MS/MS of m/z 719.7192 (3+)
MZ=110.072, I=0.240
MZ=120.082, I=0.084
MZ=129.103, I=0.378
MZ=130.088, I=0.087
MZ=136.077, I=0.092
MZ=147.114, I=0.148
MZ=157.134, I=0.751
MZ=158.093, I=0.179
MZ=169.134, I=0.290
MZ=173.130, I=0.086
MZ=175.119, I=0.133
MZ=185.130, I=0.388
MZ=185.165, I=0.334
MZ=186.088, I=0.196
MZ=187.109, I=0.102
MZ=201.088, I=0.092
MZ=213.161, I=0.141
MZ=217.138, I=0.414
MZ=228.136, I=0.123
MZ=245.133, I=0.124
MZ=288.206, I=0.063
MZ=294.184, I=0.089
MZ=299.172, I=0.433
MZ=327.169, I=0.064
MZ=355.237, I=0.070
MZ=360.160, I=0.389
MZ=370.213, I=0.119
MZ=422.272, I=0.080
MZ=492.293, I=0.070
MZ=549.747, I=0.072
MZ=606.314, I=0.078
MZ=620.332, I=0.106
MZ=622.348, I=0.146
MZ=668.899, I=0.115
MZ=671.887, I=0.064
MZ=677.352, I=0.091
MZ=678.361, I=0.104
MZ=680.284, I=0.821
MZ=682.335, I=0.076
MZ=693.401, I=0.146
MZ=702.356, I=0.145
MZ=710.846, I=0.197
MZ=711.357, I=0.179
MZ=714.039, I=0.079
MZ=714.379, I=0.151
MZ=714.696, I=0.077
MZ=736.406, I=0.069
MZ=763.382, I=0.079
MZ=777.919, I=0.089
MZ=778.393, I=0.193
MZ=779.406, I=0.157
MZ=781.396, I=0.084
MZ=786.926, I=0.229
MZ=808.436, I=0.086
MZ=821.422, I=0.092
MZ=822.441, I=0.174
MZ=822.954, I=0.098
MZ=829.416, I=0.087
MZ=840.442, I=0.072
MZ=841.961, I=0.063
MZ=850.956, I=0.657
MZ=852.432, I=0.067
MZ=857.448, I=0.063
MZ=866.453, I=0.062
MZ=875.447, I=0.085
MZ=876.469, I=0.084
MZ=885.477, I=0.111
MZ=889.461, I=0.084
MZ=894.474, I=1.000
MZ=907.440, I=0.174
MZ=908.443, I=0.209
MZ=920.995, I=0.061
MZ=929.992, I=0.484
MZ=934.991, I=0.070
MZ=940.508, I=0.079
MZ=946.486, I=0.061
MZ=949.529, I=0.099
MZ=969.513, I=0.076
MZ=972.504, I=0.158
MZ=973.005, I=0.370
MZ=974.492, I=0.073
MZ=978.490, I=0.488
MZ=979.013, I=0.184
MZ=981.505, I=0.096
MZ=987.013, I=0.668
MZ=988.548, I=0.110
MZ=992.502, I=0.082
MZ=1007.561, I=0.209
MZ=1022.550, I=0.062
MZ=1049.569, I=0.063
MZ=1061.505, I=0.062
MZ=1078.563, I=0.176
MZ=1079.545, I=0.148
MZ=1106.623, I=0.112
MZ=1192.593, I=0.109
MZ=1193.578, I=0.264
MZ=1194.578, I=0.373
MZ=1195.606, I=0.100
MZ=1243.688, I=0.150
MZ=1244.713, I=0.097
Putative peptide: ALNASGATEVHVAKDAAEKFK - 0.99
Mods: none | Explained intensity: 49% | Bond coverage: 17 of 20 | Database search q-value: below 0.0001 | Source protein: Glycolate oxidase, subunit GlcD (glcD, Q726S9) | Position in protein: 299-319 | Taxon: Nitratidesulfovibrio vulgaris
Marked peaks:
147.114  y1
294.184  y2
422.272  y3
622.348  y5
693.401  y6
808.436  y7
1007.561  y9
1106.623  y10
1243.688  y11
671.887  y12 2+
736.406  y13 2+
786.926  y14 2+
822.441  y15 2+
850.956  y16 2+
894.474  y17 2+
929.992  y18 2+
620.332  y18 3+
987.013  y19 2+
185.130  b2
299.172  b3
370.213  b4
129.103  y1-H2O
130.088  y1-NH3
777.919  y14-H2O 2+
841.961  y16-H2O 2+
885.477  y17-H2O 2+
920.995  y18-H2O 2+
978.490  y19-NH3 2+
157.134  a2
714.039  precursor-NH3 3+
158.093  int. NA-CO
186.088  int. NA
201.088  int. AE
228.136  int. LN
110.072  immonium H
120.082  immonium F
714.379  precursor-NH3 3+ 13C
Further peaks fit a co-eluting peptide: LMDVAETADATATK, charge 2, m/z 718.85; its peaks: b2 245.133, b3 360.160, y6 606.314, y7 677.352, y8 778.393, y9 907.440

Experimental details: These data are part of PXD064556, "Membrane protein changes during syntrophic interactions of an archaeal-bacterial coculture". The study's record names Nitratidesulfovibrio vulgaris str. Hildenborough and Methanococcus maripaludis S2. Recorded for this sample: material: whole cells; medium: CCMA medium, anaerobic, 37 °C; time: stationary phase. Proteins were digested with trypsin. The instrument in this experiment was Orbitrap Exploris 480; ions were fragmented by HCD.